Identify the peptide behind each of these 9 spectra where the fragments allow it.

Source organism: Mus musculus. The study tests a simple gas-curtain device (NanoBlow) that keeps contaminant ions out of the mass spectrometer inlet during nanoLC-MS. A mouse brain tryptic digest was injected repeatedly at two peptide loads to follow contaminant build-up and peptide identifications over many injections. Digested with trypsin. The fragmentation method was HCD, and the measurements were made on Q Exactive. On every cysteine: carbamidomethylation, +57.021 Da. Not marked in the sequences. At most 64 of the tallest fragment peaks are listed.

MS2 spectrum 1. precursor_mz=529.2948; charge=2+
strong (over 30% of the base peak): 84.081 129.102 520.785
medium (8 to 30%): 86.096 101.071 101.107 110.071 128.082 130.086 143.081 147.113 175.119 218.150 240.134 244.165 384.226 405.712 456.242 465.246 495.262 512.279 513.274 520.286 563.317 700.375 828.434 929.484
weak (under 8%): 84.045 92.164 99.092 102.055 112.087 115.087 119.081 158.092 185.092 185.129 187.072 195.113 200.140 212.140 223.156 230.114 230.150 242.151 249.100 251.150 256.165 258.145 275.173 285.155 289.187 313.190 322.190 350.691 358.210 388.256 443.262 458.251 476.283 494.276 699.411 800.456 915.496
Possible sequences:
* KTQHSTLSR: 99%
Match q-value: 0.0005; Measured neutral mass: 1056.575 Da; Order not shown by the fragments: T6-S8
Peak identities:
84.045  Imm-Q-NH3
84.081  Imm-K-NH3
86.096  Imm-L/I
101.071  Imm-Q
101.107  a_1
110.071  Imm-H
112.087  Imm-R-NH3
158.092  y_1-NH3
175.119  y_1
212.140  b_2-H2O
230.150  b_2
350.691  y_6(2+)
358.210  b_3
405.712  y_7-H2O(2+)
456.242  y_8-H2O(2+)
465.246  y_8(2+)
476.283  y_4
520.286  parent-H2O(2+)
520.785  parent-NH3(2+)
563.317  y_5
700.375  y_6
828.434  y_7
929.484  y_8

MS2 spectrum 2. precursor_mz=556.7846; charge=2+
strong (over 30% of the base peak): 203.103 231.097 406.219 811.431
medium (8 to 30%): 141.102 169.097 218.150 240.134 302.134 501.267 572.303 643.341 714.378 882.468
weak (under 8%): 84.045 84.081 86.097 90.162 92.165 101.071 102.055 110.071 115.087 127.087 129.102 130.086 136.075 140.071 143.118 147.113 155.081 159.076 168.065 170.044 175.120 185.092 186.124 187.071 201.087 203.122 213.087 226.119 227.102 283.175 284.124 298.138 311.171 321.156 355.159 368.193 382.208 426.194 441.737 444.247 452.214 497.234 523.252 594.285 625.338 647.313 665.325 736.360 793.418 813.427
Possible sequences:
* TEAPAAAGPEAK: 99%
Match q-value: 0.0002; Measured neutral mass: 1111.555 Da; Order not shown by the fragments: T1-E2, P9-E10
Peak identities:
84.045  Imm-E-H2O
84.081  Imm-K-NH3
102.055  Imm-E
127.087  internal GP-CO
129.102  y_1-H2O
130.086  y_1-NH3
141.102  internal AP-CO
147.113  y_1
155.081  internal GP
169.097  internal AP
201.087  internal EA
203.103  a_2
213.087  b_2-H2O
218.150  y_2
226.119  internal AGP
227.102  internal PE
231.097  b_2
240.134  internal APA
284.124  b_3-H2O
298.138  internal EAP
302.134  b_3
311.171  internal APAA
355.159  internal AGPE
368.193  internal PAAAG
406.219  y_9(2+)
441.737  y_10(2+)
444.247  y_4
452.214  b_5-H2O
501.267  y_5
523.252  b_6-H2O
572.303  y_6
594.285  b_7-H2O
643.341  y_7
714.378  y_8
793.418  y_9-H2O
811.431  y_9
882.468  y_10

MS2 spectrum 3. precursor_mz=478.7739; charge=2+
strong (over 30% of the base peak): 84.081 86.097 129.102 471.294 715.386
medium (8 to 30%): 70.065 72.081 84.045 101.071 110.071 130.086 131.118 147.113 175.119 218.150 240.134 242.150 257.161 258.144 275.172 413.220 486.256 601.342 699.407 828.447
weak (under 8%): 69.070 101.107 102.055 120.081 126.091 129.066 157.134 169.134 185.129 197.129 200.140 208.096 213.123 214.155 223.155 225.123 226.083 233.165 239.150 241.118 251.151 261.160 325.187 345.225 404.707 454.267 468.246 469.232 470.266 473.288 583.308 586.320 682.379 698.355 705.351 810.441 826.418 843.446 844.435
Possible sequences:
* EKLDNLPK: 95%
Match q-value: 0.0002; Measured neutral mass: 955.533 Da; Order not shown by the fragments: E1-K2, N5-P7
Peak identities:
70.065  Imm-P
84.045  Imm-E-H2O
84.081  Imm-K-NH3
86.097  Imm-L/I
101.107  Imm-K
102.055  a_1
129.102  y_1-H2O
130.086  y_1-NH3
147.113  y_1
240.134  b_2-H2O
241.118  b_2-NH3
258.144  b_2
325.187  internal NLP
454.267  y_4-NH3
468.246  b_4-H2O
469.232  b_4-NH3
470.266  parent-NH3(2+)
471.294  y_4
486.256  b_4
586.320  y_5
682.379  y_6-NH3
699.407  y_6
810.441  b_7

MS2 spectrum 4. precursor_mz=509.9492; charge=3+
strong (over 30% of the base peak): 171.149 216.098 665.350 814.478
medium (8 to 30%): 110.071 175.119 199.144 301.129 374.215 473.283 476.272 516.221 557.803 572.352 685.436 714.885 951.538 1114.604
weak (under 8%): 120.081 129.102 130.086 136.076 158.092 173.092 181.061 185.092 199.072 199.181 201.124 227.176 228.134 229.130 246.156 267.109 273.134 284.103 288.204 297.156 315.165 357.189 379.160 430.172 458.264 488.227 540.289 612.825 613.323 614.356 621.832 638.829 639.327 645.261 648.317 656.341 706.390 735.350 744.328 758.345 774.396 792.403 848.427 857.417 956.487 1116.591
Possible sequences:
* VVSQYHELVVQAR: 99%
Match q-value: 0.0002; Measured neutral mass: 1526.826 Da; Order not shown by the fragments: none
Peak identities:
110.071  Imm-H
136.076  Imm-Y
158.092  y_1-NH3
171.149  a_2
175.119  y_1
199.144  b_2
216.098  internal SQ
228.134  internal VQ
229.130  y_2-NH3
246.156  y_2
267.109  internal HE
273.134  internal YH-CO
297.156  internal VSQ-H2O
301.129  internal YH
315.165  internal VSQ
357.189  y_3-NH3
374.215  y_3
379.160  internal SQY
430.172  internal YHE
473.283  y_4
476.272  y_8(2+)
516.221  internal SQYH
557.803  y_9(2+)
572.352  y_5
612.825  y_10-H2O(2+)
613.323  y_10-NH3(2+)
621.832  y_10(2+)
656.341  y_11-H2O(2+)
665.350  y_11(2+)
685.436  y_6
714.885  y_12(2+)
814.478  y_7
951.538  y_8
956.487  b_8
1114.604  y_9

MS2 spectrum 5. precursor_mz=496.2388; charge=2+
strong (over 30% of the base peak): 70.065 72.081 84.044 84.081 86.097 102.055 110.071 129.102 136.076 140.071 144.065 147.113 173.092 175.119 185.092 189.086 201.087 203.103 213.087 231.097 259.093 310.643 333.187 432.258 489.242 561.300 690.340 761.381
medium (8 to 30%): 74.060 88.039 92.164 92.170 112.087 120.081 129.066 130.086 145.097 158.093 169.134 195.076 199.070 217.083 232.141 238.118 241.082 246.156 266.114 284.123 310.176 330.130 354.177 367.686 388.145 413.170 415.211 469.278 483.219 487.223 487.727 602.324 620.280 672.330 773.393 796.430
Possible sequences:
* ETAEEVSAR: 99%
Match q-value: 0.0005; Measured neutral mass: 990.463 Da; Order not shown by the fragments: E1-T2
Peak identities:
72.081  Imm-V
74.060  Imm-T
84.044  Imm-E-H2O
102.055  a_1
112.087  Imm-R-NH3
158.093  y_1-NH3
175.119  y_1
203.103  a_2
213.087  b_2-H2O
231.097  b_2
246.156  y_2
284.123  b_3-H2O
330.130  internal AEE
333.187  y_3
413.170  b_4-H2O
432.258  y_4
487.727  parent-NH3(2+)
561.300  y_5
672.330  y_6-H2O
690.340  y_6
761.381  y_7

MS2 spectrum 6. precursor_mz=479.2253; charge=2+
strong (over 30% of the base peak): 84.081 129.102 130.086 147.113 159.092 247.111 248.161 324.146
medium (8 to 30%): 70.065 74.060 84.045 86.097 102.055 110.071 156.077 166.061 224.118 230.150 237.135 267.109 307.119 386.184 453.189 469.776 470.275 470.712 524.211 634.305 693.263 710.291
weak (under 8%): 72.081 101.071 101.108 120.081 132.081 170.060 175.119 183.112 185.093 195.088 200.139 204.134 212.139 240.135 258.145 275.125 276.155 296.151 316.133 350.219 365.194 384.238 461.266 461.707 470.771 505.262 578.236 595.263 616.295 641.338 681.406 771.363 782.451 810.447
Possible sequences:
* WHEAADTK: 99%
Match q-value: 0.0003; Measured neutral mass: 956.436 Da; Order not shown by the fragments: none
Peak identities:
74.060  Imm-T
84.045  Imm-E-H2O
84.081  Imm-K-NH3
101.108  Imm-K
102.055  Imm-E
110.071  Imm-H
129.102  y_1-H2O
130.086  y_1-NH3
147.113  y_1
159.092  Imm-W
230.150  y_2-H2O
248.161  y_2
267.109  internal HE
296.151  a_2
324.146  b_2
386.184  y_7(2+)
453.189  b_3
470.712  parent-NH3(2+)
505.262  y_5
595.263  b_5
616.295  y_6-H2O
634.305  y_6
710.291  b_6
771.363  y_7

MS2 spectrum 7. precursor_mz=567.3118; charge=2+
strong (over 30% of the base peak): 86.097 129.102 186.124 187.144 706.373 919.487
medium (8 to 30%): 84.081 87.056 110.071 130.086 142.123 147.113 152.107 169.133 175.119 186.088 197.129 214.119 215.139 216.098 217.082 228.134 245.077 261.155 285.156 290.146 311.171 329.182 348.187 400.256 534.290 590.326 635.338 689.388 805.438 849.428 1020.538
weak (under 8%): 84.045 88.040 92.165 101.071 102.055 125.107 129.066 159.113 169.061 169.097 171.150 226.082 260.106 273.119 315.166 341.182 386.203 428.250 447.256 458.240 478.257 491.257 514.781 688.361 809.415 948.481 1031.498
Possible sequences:
* LTNVATSVSNK: 99%
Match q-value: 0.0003; Measured neutral mass: 1132.609 Da; Order not shown by the fragments: none
Peak identities:
84.081  Imm-K-NH3
86.097  Imm-L/I
87.056  Imm-N
129.102  y_1-H2O
130.086  y_1-NH3
147.113  y_1
186.124  internal NV-CO
187.144  a_2
197.129  b_2-H2O
214.119  internal NV
215.139  b_2
216.098  internal TN
261.155  y_2
285.156  internal NVA
311.171  b_3-H2O
315.166  internal TNV
329.182  b_3
348.187  y_3
386.203  internal TNVA
400.256  a_4
428.250  b_4
447.256  y_4
534.290  y_5
635.338  y_6
688.361  y_7-H2O
706.373  y_7
805.438  y_8
919.487  y_9
1020.538  y_10

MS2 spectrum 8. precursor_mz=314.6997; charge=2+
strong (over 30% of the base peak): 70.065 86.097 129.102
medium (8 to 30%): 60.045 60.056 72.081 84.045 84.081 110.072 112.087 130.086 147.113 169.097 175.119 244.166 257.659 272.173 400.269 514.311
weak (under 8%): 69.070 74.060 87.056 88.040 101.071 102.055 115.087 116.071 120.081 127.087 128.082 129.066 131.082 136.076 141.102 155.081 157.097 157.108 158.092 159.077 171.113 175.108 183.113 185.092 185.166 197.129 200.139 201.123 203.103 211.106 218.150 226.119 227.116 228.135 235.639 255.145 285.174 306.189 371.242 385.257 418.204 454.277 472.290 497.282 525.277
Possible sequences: unknown
Measured neutral mass: 627.385 Da

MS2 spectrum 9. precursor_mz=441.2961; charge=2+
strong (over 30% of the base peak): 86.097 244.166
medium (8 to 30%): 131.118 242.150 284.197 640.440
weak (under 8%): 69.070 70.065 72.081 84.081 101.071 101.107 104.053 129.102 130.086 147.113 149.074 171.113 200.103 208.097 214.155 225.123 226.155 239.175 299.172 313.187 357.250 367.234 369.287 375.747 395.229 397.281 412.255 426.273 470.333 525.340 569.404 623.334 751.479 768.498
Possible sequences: no reliable match
Measured neutral mass: 880.578 Da